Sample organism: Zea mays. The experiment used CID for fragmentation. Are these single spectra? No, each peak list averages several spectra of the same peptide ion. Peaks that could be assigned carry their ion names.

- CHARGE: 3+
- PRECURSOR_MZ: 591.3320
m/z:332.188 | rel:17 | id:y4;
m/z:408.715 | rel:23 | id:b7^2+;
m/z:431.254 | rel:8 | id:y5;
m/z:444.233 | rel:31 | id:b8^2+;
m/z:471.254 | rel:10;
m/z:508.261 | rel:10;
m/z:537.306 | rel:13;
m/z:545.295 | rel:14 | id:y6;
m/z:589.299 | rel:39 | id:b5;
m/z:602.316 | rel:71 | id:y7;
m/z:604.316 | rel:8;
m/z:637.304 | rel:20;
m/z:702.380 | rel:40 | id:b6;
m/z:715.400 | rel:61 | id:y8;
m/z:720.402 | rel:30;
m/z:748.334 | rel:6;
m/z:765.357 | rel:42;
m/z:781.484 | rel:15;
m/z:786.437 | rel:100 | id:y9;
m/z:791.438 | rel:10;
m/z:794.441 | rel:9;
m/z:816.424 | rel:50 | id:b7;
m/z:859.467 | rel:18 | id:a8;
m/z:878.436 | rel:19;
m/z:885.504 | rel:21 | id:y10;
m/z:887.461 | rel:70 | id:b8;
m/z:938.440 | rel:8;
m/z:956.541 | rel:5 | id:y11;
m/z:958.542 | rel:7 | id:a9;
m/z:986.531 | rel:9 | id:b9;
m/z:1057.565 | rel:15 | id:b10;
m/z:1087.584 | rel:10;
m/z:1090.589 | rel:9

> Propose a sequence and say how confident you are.
RPSTFLNAVALGNVGAGK (confidence 0.99)